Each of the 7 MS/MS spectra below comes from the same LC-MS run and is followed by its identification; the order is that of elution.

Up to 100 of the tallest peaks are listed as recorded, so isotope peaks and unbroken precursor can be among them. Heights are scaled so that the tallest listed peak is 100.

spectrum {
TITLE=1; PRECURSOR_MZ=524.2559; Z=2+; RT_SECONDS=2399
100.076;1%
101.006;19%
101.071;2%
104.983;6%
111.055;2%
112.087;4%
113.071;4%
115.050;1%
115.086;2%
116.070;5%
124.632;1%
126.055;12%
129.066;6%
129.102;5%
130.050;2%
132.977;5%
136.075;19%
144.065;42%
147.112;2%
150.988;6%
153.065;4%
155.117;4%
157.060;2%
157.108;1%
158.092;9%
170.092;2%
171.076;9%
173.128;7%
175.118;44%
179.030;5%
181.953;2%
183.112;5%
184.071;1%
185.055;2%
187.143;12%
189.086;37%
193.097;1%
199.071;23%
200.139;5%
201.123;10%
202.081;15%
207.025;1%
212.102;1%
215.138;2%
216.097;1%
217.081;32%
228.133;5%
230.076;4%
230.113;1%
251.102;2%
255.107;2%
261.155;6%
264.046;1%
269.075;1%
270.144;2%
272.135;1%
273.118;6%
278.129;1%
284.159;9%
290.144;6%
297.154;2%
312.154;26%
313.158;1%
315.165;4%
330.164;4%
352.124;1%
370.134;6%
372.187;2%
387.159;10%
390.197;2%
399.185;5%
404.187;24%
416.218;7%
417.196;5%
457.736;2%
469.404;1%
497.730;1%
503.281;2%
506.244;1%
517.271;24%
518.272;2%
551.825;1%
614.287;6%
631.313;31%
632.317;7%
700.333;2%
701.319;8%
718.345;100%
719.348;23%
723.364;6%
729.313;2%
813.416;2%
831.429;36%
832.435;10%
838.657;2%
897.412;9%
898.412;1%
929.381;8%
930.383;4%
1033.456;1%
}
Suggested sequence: DTLSNLNDR
Estimated confidence: 99%
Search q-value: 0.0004
Ions assigned: Imm-R-NH3 112.087 | y(1)-H2O 157.108 | y(1)-NH3 158.092 | internal LS-CO 173.128 | y(1) 175.118 | internal LS-H2O 183.112 | internal SN-H2O 184.071 | internal TL-CO 187.143 | a(2) 189.086 | b(2)-H2O 199.071 | internal NL-CO 200.139 | internal LS 201.123 | internal SN 202.081 | internal TL 215.138 | b(2) 217.081 | internal NL 228.133 | internal ND 230.076 | y(2)-H2O 272.135 | y(2)-NH3 273.118 | y(2) 290.144 | internal LSN-H2O 297.154 | b(3)-H2O 312.154 | b(3)-H2O iso1 313.158 | internal LSN 315.165 | b(3) 330.164 | y(3)-NH3 387.159 | b(4)-H2O 399.185 | y(3) 404.187 | y(7) 2+ 416.218 | b(4) 417.196 | y(8)-H2O 2+ 457.736 | y(4) 517.271 | y(4) iso1 518.272 | y(5)-NH3 614.287 | y(5) 631.313 | y(5) iso1 632.317 | y(6)-H2O 700.333 | y(6)-NH3 701.319 | y(6) 718.345 | y(6) iso1 719.348 | y(7)-H2O 813.416 | y(7) 831.429 | y(7) iso1 832.435

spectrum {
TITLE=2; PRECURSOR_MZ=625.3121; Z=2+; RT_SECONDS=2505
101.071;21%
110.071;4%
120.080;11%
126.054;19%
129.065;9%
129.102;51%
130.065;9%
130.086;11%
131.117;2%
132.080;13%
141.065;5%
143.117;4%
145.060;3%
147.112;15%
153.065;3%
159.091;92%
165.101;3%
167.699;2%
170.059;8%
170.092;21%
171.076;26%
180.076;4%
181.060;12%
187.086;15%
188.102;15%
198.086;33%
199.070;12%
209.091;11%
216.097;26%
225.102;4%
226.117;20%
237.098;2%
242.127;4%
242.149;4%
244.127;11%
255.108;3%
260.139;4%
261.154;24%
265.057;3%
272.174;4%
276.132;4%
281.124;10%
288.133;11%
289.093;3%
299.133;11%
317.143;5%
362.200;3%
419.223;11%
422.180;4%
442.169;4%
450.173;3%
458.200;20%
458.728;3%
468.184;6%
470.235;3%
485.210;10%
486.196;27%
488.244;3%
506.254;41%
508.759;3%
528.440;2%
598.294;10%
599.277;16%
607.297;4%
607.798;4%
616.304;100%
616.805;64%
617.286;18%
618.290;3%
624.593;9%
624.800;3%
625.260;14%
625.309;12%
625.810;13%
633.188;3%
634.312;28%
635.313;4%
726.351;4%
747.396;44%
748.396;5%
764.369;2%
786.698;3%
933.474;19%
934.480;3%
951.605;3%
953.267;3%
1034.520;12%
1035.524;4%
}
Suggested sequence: QSTWLQSGTNK
Estimated confidence: 99%
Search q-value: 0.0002
Ions assigned: a(1) 101.071 | y(1)-H2O 129.102 | y(1)-NH3 130.086 | internal SG 145.060 | y(1) 147.112 | Imm-W 159.091 | a(2) 188.102 | b(2)-H2O 198.086 | b(2)-NH3 199.070 | b(2) 216.097 | internal LQ 242.149 | y(2)-NH3 244.127 | internal TW-CO 260.139 | y(2) 261.154 | internal TW 288.133 | b(3)-H2O 299.133 | b(3) 317.143 | y(3) 362.200 | y(4) 419.223 | y(8)-NH3 2+ 458.728 | b(4)-H2O 485.210 | b(4)-NH3 486.196 | y(5)-H2O 488.244 | y(5) 506.254 | y(9)-H2O 2+ 508.759 | b(5)-H2O 598.294 | b(5)-NH3 599.277 | b(5) 616.304 | y(6)-NH3 617.286 | y(6)-NH3 iso1 618.290 | prec 2+ 625.309 | prec 2+ iso1 625.810 | y(6) 634.312 | y(6) iso1 635.313 | b(6)-H2O 726.351 | y(7) 747.396 | y(7) iso1 748.396 | y(8) 933.474 | y(8) iso1 934.480 | y(9) 1034.520 | y(9) iso1 1035.524

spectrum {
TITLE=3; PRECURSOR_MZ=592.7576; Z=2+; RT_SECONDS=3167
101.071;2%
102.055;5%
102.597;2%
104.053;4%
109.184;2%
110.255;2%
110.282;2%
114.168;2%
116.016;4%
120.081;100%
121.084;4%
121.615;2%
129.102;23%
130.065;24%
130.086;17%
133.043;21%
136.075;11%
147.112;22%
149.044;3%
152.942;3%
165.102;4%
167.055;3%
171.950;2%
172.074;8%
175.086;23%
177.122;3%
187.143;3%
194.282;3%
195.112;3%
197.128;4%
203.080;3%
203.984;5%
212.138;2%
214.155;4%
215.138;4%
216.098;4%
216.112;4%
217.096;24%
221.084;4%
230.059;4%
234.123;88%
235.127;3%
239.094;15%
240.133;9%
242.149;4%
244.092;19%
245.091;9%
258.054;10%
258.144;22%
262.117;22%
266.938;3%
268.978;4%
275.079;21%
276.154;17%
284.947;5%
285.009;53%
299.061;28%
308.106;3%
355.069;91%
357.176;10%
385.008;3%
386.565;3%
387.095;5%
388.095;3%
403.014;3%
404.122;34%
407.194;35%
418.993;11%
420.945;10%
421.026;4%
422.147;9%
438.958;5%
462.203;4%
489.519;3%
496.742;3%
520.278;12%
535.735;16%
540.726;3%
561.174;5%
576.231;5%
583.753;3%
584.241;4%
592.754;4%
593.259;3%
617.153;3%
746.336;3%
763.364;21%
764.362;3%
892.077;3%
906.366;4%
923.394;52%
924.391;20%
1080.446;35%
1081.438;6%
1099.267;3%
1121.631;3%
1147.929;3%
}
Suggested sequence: NFC(cam)NEIMEK
Estimated confidence: 99%
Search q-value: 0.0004
Ions assigned: Imm-E 102.055 | Imm-M 104.053 | Imm-F 120.081 | Imm-F iso1 121.084 | y(1)-H2O 129.102 | y(1)-NH3 130.086 | Imm-C(cam) 133.043 | y(1) 147.112 | internal NE-CO 216.098 | a(2) 234.123 | a(2) iso1 235.127 | internal NE 244.092 | b(2)-NH3 245.091 | y(2)-H2O 258.144 | b(2) 262.117 | internal C(cam)N 275.079 | y(2) 276.154 | internal FC(cam) 308.106 | internal NEI 357.176 | internal C(cam)NE 404.122 | y(3) 407.194 | b(3) 422.147 | y(7) 2+ 462.203 | y(4) 520.278 | y(8) 2+ 535.735 | prec-H2O 2+ 583.753 | prec-NH3 2+ 584.241 | prec 2+ 592.754 | prec 2+ iso1 593.259 | y(6)-NH3 746.336 | y(6) 763.364 | y(6) iso1 764.362 | y(7)-NH3 906.366 | y(7) 923.394 | y(7) iso1 924.391

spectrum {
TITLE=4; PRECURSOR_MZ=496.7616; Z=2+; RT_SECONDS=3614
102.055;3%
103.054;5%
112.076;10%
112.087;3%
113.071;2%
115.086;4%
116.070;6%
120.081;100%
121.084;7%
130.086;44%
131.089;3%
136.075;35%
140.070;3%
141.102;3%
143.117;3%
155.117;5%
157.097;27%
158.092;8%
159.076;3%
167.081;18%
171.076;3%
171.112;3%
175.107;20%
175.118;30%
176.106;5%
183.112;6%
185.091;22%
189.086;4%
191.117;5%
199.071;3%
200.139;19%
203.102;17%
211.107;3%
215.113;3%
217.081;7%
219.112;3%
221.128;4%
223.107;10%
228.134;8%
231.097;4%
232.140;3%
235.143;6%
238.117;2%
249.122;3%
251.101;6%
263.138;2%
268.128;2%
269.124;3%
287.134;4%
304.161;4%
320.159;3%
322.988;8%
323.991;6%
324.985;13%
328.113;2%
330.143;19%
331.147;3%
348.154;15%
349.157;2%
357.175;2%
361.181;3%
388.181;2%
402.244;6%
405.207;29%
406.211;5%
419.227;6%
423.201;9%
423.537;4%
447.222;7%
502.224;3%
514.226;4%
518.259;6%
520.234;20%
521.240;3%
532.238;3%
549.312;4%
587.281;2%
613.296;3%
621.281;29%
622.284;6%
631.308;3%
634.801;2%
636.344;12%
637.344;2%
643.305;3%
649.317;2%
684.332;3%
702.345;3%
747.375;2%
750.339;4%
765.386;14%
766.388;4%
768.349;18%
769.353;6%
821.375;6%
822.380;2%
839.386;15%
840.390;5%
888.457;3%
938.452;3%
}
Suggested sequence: NLESFGIGR
Estimated confidence: 99%
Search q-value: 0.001
Ions assigned: Imm-E 102.055 | Imm-R-NH3 112.087 | Imm-F 120.081 | Imm-F iso1 121.084 | y(1)-NH3 158.092 | y(1) 175.118 | a(2) 200.139 | b(2)-NH3 211.107 | y(2)-NH3 215.113 | b(2) 228.134 | y(2) 232.140 | b(3) 357.175 | y(4) 402.244 | y(5) 549.312 | y(6) 636.344 | y(6) iso1 637.344 | y(7)-H2O 747.375 | y(7) 765.386 | y(7) iso1 766.388

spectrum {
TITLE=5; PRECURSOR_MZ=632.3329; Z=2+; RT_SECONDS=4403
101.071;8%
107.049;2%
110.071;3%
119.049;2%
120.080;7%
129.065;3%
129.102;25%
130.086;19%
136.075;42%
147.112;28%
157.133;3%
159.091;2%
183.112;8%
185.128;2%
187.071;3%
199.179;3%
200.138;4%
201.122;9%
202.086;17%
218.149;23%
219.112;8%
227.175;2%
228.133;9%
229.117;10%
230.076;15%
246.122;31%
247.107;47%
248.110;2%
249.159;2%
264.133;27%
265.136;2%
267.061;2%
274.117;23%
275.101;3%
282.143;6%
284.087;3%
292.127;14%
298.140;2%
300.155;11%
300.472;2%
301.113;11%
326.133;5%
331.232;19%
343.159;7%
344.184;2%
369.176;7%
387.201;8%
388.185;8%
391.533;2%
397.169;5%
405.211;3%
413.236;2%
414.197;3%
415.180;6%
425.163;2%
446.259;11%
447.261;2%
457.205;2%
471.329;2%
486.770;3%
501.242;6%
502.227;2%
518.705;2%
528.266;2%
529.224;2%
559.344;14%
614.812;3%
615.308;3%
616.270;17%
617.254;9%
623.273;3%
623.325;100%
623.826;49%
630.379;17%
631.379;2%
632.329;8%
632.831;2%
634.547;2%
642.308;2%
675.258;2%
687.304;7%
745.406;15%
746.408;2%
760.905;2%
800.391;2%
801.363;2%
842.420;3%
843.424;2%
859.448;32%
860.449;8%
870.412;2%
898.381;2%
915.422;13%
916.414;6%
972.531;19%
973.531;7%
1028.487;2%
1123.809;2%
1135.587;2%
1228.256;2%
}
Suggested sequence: QYLNDALDLAK
Estimated confidence: 99%
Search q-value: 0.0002
Ions assigned: a(1) 101.071 | y(1)-H2O 129.102 | y(1)-NH3 130.086 | Imm-Y 136.075 | y(1) 147.112 | internal AL-CO 157.133 | internal AL 185.128 | internal DA 187.071 | y(2)-H2O 200.138 | y(2)-NH3 201.122 | y(2) 218.149 | internal LN 228.133 | internal LD 229.117 | internal ND 230.076 | a(2) 264.133 | a(2) iso1 265.136 | b(2)-H2O 274.117 | b(2)-NH3 275.101 | b(2) 292.127 | internal DAL 300.155 | internal NDA 301.113 | y(3) 331.232 | internal LND 343.159 | b(3)-H2O 387.201 | b(3)-NH3 388.185 | b(3) 405.211 | internal ALDL 413.236 | internal LNDA 414.197 | internal DALD 415.180 | y(4) 446.259 | y(4) iso1 447.261 | y(9) 2+ 486.770 | b(4)-H2O 501.242 | b(4)-NH3 502.227 | y(5) 559.344 | b(5)-H2O 616.270 | b(5)-NH3 617.254 | prec-H2O 2+ 623.325 | prec-H2O 2+ iso1 623.826 | y(6) 630.379 | y(6) iso1 631.379 | prec 2+ 632.329 | prec 2+ iso1 632.831 | b(6)-H2O 687.304 | y(7) 745.406 | y(7) iso1 746.408 | b(7)-H2O 800.391 | y(8)-NH3 842.420 | y(8)-NH3 iso1 843.424 | y(8) 859.448 | y(8) iso1 860.449 | b(8)-H2O 915.422 | y(9) 972.531 | y(9) iso1 973.531 | y(10) 1135.587

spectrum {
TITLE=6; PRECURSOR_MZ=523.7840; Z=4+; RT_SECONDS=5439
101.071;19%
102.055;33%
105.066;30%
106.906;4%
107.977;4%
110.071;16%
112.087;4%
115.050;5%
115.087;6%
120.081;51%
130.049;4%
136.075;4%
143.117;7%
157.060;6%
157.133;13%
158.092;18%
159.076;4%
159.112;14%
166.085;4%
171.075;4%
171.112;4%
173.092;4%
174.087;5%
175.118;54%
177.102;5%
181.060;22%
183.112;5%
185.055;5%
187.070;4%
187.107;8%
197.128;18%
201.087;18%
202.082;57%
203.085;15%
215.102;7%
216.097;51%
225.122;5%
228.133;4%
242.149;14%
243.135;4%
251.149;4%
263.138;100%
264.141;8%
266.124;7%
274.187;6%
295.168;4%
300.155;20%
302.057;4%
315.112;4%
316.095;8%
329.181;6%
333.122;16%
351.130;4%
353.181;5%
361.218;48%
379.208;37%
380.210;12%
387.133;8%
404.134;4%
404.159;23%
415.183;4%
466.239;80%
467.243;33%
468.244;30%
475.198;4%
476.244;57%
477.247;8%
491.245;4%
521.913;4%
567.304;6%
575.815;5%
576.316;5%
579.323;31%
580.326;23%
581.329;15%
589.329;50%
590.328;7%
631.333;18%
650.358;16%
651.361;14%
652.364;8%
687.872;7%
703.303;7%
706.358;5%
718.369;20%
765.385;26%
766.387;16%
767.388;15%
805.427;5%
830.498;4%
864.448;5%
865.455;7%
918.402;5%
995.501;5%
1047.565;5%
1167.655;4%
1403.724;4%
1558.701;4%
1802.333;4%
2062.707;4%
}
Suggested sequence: SQLQAQLHQVQLELDSVR
Estimated confidence: 99%
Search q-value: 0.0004
Ions assigned: Imm-Q 101.071 | Imm-E 102.055 | Imm-H 110.071 | Imm-R-NH3 112.087 | y(1)-NH3 158.092 | y(1) 175.118 | b(2) 216.097 | y(2) 274.187 | y(5) 2+ 295.168 | b(3) 329.181 | y(3) 361.218 | y(4) 476.244 | y(4) iso1 477.247 | b(10) 2+ 567.304 | y(5) 589.329 | y(5) iso1 590.328 | b(11) 2+ 631.333 | b(12) 2+ 687.872 | y(6) 718.369
Looks chimeric with: SNMAVAEVDALSGFR, 3+, precursor 522.92. Ions: b(2) 202.082 | b(3) 333.122 | y(3) 379.208 | b(4) 404.159 | y(4) 466.239 | y(5) 579.323 | y(6) 650.358 | b(7) 703.303 | y(7) 765.385

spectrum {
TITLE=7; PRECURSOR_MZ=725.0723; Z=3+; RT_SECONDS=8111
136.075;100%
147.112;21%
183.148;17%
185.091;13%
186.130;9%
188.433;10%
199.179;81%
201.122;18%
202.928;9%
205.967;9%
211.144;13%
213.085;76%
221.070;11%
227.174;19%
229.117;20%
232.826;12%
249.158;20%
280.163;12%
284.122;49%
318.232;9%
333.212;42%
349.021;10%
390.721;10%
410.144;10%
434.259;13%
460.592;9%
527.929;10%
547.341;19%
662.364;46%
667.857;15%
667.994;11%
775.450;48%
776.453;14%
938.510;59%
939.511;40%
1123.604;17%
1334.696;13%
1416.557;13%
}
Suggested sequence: LILDSPLSPDALYLDLTSVK
Estimated confidence: 90%
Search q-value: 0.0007
Ions assigned: Imm-Y 136.075 | y(1) 147.112 | internal PL-CO 183.148 | internal SP 185.091 | a(2) 199.179 | internal LS 201.122 | internal PL 211.144 | internal PD 213.085 | b(2) 227.174 | internal LD 229.117 | internal PDA 284.122 | y(3) 333.212 | y(4) 434.259 | y(5) 547.341 | y(6) 662.364 | y(12) 2+ 667.857 | y(7) 775.450 | y(7) iso1 776.453 | y(8) 938.510 | y(8) iso1 939.511 | y(12) 1334.696

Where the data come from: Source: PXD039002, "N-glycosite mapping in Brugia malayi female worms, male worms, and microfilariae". Sample origin: Brugia malayi. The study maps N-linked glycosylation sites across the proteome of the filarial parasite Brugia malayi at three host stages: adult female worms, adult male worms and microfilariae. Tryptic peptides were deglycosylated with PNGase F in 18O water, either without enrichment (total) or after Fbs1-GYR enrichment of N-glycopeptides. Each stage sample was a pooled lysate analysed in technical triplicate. Recorded for this sample: material: whole worms; time: adult female; treatment: PNGase F deglycosylation in 18O water; extract: total tryptic peptides (no enrichment). Protein digestion was performed with trypsin. Data were collected with HCD fragmentation on Q Exactive.